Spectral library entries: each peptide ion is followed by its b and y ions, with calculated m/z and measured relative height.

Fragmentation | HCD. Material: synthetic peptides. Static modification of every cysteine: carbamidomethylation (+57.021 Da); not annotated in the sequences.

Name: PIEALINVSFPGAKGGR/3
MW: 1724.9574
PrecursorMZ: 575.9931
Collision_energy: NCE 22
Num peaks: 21
211.144 23 b2
321.688 16 y7^2
340.187 11 b3
395.222 6 y8^2
411.224 11 b4
438.738 6 y9^2
488.272 4 y10^2
524.308 11 b5
545.294 22 y11^2
601.836 30 y12^2
637.392 8 b6
642.368 21 y7
658.378 21 y13^2
693.896 27 y14^2
751.435 5 b7
758.418 100 y15^2
789.437 2 y8
814.960 13 y16^2
850.503 3 b8
876.469 7 y9
937.535 3 b9

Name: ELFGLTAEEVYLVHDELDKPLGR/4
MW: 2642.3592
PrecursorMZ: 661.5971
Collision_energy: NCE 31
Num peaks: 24
175.119 11 y1
243.134 45 b2
343.203 7 y6^2
390.202 8 b3
442.277 34 y4
570.372 27 y5
590.309 37 y10^2
637.999 13 y16^3
639.844 33 y11^2
661.678 44 y17^3
695.360 58 y18^3
696.386 41 y12^2
733.055 7 y19^3
752.062 16 y20^3
777.917 100 y13^2
801.085 14 y21^3
801.414 20 b14^2
827.452 62 y14^2
891.973 55 y15^2
956.494 75 y16^2
992.013 54 y17^2
1042.537 51 y18^2
1042.553 51 y9
1179.612 12 y10

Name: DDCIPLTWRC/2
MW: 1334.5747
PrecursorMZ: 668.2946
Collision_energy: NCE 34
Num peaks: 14
179.048 6 y1
231.061 9 b2
335.150 4 y2
391.092 62 b3
416.710 7 y6^2
473.252 1 y7^2
521.229 5 y3
601.229 1 b5
622.277 8 y4
735.361 4 y5
832.413 100 y6
945.497 4 y7
1105.528 1 y8
1157.541 1 b9

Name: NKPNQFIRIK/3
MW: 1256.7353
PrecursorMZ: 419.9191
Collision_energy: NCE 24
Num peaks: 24
147.113 3 y1
208.653 1 y3^2
227.624 1 b4^2
243.145 5 b2
260.197 2 y2
265.195 1 y4^2
291.653 4 b5^2
338.729 3 y5^2
340.198 1 b3
365.188 1 b6^2
402.758 1 y6^2
416.298 7 y3
454.241 3 b4
459.780 3 y7^2
508.306 100 y8^2
529.382 21 y4
556.322 2 b9^2
572.353 9 y9^2
582.299 6 b5
676.450 18 y5
729.368 1 b6
804.509 5 y6
918.552 3 y7
1015.605 1 y8

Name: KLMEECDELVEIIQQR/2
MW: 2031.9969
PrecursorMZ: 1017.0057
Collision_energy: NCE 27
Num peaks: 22
175.119 41 y1
242.186 11 b2
303.178 26 y2
373.227 27 b3
431.236 72 y3
502.269 27 b4
544.320 75 y4
631.312 17 b5
657.404 45 y5
786.447 100 y6
791.343 23 b6
885.515 66 y7
906.370 47 b7
952.958 16 y15^2
998.599 44 y8
1035.412 27 b8
1127.642 55 y9
1148.496 27 b9
1242.669 27 y10
1247.565 28 b10
1402.699 23 y11
1660.785 13 y13

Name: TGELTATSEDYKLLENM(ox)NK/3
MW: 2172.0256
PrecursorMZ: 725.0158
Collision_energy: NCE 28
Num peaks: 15
131.081 10 y2^2
147.113 31 y1
159.076 47 b2
288.119 100 b3
401.203 15 b4
651.277 26 y5
706.840 11 y11^2
750.356 36 y12^2
764.361 17 y6
800.880 32 y13^2
836.398 73 y14^2
877.445 16 y7
886.922 96 y15^2
943.464 61 y16^2
1036.496 23 y18^2

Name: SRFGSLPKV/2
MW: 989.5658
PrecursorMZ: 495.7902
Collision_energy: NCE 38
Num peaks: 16
118.086 2 y1
244.140 5 b2
246.181 13 y2
268.135 1 b5^2
324.677 1 b6^2
343.234 13 y3
373.203 1 b7^2
391.209 1 b3
437.251 1 b8^2
448.230 3 b4
456.318 1 y4
535.262 53 b5
648.346 100 b6
745.399 1 b7
747.440 1 y7
873.494 4 b8

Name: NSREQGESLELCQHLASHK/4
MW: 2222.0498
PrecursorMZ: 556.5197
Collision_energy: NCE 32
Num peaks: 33
147.113 21 y1
202.082 6 b2
284.172 9 y2
308.146 4 b5^2
336.657 3 b6^2
358.183 6 b3
371.204 14 y3
401.178 10 b7^2
442.241 20 y4
444.694 7 b8^2
445.899 3 y11^3
487.226 13 b4
490.740 36 y8^2
547.282 92 y9^2
555.325 16 y5
611.803 100 y10^2
615.284 17 b5
647.302 4 b17^3
668.346 41 y11^2
672.306 32 b6
674.666 9 y17^3
692.384 15 y6
703.676 25 y18^3
711.862 92 y12^2
776.383 8 y13^2
801.349 25 b7
804.894 9 y14^2
820.442 9 y7
888.381 19 b8
980.473 12 y8
1001.465 3 b9
1093.557 6 y9
1222.600 4 y10